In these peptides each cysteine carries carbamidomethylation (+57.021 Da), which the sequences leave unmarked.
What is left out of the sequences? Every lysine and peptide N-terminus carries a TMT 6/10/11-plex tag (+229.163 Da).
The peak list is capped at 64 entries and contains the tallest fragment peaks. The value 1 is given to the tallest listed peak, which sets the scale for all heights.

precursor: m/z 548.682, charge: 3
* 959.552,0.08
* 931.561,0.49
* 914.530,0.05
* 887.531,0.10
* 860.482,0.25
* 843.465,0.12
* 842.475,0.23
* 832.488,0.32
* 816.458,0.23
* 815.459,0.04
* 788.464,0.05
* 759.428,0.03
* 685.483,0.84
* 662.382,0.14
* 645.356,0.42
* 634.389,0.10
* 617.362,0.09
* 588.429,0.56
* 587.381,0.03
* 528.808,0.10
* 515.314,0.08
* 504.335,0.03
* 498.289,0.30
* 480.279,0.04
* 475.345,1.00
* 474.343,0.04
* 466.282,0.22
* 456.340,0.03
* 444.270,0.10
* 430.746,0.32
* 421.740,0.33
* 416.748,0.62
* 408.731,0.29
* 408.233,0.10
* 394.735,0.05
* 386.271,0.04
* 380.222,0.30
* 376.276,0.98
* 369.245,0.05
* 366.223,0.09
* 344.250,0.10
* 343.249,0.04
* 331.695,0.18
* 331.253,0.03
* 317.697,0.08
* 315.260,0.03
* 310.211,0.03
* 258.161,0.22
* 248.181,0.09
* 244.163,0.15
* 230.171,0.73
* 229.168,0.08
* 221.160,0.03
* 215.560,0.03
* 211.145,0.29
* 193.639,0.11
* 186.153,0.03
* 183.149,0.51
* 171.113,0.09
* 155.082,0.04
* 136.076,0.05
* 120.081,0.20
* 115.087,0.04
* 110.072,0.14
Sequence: REFPTVPLVK
Est. probability: 99%
Modified residues: only the fixed ones
Chemical formula: C72[13C]8H132N16[15N]2O18
Share of listed intensity explained: 74%
Bond coverage: 9 of 9
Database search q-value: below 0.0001
Protein match: UTP--glucose-1-phosphate uridylyltransferase (Ugp2, Q91ZJ5)
Protein positions: 422-431
Protein's organism: Mus musculus
Order not fixed by the main ion series: none
Peak identities:
* 959.552,0.08 (b6)
* 931.561,0.49 (a6)
* 914.530,0.05 (?)
* 887.531,0.10 (?)
* 860.482,0.25 (b5)
* 843.465,0.12 (b5-NH3)
* 842.475,0.23 (b5-H2O)
* 832.488,0.32 (a5)
* 816.458,0.23 (?)
* 815.459,0.04 (?)
* 788.464,0.05 (?)
* 759.428,0.03 (?)
* 685.483,0.84 (y4)
* 662.382,0.14 (b3)
* 645.356,0.42 (b3-NH3)
* 634.389,0.10 (a3)
* 617.362,0.09 (?)
* 588.429,0.56 (y3)
* 587.381,0.03 (?)
* 528.808,0.10 (b7^2)
* 515.314,0.08 (b2)
* 504.335,0.03 (?)
* 498.289,0.30 (b2-NH3)
* 480.279,0.04 (b6^2)
* 475.345,1.00 (y2)
* 474.343,0.04 (?)
* 466.282,0.22 (?)
* 456.340,0.03 (?)
* 444.270,0.10 (?)
* 430.746,0.32 (b5^2)
* 421.740,0.33 (b5-H2O^2)
* 416.748,0.62 (?)
* 408.731,0.29 (?)
* 408.233,0.10 (?)
* 394.735,0.05 (?)
* 386.271,0.04 (b1)
* 380.222,0.30 (b4^2)
* 376.276,0.98 (y1)
* 369.245,0.05 (?)
* 366.223,0.09 (?)
* 344.250,0.10 (?)
* 343.249,0.04 (?)
* 331.695,0.18 (b3^2)
* 331.253,0.03 (?)
* 317.697,0.08 (?)
* 315.260,0.03 (?)
* 310.211,0.03 (int. VPL)
* 258.161,0.22 (b2^2)
* 248.181,0.09 (?)
* 244.163,0.15 (?)
* 230.171,0.73 (intact tag)
* 229.168,0.08 (?)
* 221.160,0.03 (?)
* 215.560,0.03 (?)
* 211.145,0.29 (int. PL)
* 193.639,0.11 (b1^2)
* 186.153,0.03 (?)
* 183.149,0.51 (int. PL-CO)
* 171.113,0.09 (?)
* 155.082,0.04 (?)
* 136.076,0.05 (?)
* 120.081,0.20 (F immonium)
* 115.087,0.04 (?)
* 110.072,0.14 (?)

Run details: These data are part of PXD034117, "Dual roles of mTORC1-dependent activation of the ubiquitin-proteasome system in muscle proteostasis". Sample organism: Mus musculus. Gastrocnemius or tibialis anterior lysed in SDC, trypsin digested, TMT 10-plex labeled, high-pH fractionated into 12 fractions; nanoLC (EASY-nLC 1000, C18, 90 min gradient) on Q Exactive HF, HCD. The sample: material: skeletal muscle. Protease used: trypsin. The mass spectrometer used for acquisition was Q Exactive HF.